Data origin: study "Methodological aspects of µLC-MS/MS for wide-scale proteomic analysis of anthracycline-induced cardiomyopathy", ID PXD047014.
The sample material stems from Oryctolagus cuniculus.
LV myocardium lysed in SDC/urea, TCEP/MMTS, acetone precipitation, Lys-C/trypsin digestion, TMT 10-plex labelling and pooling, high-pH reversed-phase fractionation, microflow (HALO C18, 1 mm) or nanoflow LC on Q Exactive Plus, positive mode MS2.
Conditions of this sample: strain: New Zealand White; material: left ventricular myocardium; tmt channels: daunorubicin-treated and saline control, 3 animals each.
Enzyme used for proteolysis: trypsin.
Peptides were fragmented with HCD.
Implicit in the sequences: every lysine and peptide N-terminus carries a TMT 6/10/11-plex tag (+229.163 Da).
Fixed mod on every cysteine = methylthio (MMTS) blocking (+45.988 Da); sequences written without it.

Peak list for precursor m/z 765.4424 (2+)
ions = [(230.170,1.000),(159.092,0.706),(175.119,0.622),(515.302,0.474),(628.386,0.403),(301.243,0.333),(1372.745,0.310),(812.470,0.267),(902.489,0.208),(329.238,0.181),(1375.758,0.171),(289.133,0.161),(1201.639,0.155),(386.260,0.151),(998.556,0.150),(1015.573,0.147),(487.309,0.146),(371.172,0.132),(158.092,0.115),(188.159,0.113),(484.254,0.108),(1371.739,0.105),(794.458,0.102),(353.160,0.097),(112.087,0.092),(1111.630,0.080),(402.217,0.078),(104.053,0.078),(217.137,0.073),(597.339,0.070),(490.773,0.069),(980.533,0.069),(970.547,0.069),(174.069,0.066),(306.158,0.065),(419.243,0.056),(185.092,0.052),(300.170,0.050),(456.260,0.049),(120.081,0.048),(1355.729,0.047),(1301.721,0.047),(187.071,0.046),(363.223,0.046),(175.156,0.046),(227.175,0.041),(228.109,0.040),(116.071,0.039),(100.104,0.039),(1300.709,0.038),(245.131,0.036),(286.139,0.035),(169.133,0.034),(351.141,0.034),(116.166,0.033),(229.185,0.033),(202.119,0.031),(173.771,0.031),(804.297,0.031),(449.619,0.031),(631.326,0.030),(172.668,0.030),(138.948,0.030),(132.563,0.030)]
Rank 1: VGELPSWLLMR - 99%
Mods: only the fixed ones | Molecular formula: C68[13C]4H117N16[15N]O17S | Theoretical neutral mass: 1528.8639 Da | Intensity explained: 79% | Bond coverage: 9 of 10 | Observed mass: 1528.870 Da | Order taken from the database: P5-S6
Assigned peaks: {"cleaved tag": 230.17, "imm(W)": 159.09, "y1+": 175.12, "b3+": 515.30, "b4+": 628.39, "a1+": 301.24, "b6+": 812.47, "y7+": 902.49, "b1+": 329.24, "y2-NH3+": 289.13, "y10+": 1201.64, "b2+": 386.26, "b7+": 998.56, "y8+": 1015.57, "a3+": 487.31, "PSW internal": 371.17, "y1-NH3+": 158.09, "LPSW internal": 484.25, "b6-H2O+": 794.46, "PSW-H2O internal": 353.16, "imm(R-NH3)": 112.09, "b8+": 1111.63, "y3-NH3+": 402.22, "imm(M)": 104.05, "LM-CO internal": 217.14, "PSWLL internal": 597.34, "b7-H2O+": 980.53, "y2+": 306.16, "y3+": 419.24, "PS internal": 185.09, "WL internal": 300.17, "GE internal": 187.07, "LL internal": 227.18, "LM internal": 245.13}